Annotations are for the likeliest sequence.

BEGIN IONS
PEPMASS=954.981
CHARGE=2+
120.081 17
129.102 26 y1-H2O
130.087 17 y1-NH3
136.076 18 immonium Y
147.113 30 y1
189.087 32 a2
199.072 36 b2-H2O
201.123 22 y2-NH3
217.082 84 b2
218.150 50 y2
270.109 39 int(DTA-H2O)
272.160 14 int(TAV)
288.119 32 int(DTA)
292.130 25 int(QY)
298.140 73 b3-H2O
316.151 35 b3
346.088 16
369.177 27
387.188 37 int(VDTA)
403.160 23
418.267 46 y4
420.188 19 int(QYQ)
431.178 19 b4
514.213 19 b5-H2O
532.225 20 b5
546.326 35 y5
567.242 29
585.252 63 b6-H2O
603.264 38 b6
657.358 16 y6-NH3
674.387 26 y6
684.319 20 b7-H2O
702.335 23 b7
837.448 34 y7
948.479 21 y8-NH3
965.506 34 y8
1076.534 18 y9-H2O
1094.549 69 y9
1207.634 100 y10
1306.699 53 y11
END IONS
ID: DTVDTAVLEQYQQSIAK 0.99
Chemical formula: C82H133N21O31; Calculated monoisotopic mass: 1907.9476 Da; Matched intensity: 92%; Bonds covered: 14 of 16; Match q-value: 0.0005

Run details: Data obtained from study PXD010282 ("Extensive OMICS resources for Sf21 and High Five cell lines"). Species listed for the study: Spodoptera frugiperda and Trichoplusia ni. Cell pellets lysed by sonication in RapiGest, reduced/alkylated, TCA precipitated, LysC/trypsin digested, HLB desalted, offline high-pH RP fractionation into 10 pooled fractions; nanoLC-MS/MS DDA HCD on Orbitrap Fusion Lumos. Experimental condition: strain: Sf21; material: cells; extract: tryptic peptides, high pH reversed-phase prefractionated; method: MaxQuant Andromeda peak list, HCD FTMS. Proteins were cut into peptides with trypsin. The peak lists were processed by MaxQuant, which moves fragments of known charge to their 1+ m/z.